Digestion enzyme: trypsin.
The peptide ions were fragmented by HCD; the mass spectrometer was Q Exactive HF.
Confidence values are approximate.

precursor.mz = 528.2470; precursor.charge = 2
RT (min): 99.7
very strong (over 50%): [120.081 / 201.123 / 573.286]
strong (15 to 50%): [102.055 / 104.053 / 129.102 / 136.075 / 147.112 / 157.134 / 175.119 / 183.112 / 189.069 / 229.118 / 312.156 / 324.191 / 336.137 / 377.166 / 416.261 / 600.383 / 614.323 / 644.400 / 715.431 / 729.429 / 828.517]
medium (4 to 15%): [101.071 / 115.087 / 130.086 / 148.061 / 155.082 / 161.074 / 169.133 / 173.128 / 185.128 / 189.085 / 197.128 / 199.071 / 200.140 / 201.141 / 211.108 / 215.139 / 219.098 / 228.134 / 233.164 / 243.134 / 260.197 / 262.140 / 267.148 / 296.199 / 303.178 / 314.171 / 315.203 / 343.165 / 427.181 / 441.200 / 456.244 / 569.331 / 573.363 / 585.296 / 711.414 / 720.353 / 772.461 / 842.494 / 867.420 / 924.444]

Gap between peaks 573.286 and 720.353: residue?
The spacing of 147.067 matches phenylalanine (F), whose residue mass is 147.068.

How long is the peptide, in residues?
9 residues.

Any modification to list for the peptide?
None to report.

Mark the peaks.
y1 +K = 147.112, y2 +D = 262.140, y3 +D = 377.166, y5 +PV = 573.286, y6 +F = 720.353, y7 +F = 867.420, y8 +G = 924.444, b2 +MG = 189.069, b3 +F = 336.137, y1-H2O = 129.102, y1-NH3 = 130.086, a2 = 161.074, internal-PVD = 312.156, internal-PVDD = 427.181, Imm-M = 104.053, Imm-F = 120.081

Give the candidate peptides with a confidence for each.
MGFFPVDDK (0.99)

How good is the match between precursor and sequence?
By calculation the m/z is 528.2470, which means an error of +0.1 ppm.

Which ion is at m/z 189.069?
It is b2 at m/z 189.069: the first 2 residues (MG), charge 1+.

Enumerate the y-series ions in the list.
y1, y2, y3, y5, y6, y7 and y8.

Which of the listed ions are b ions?
b2 and b3.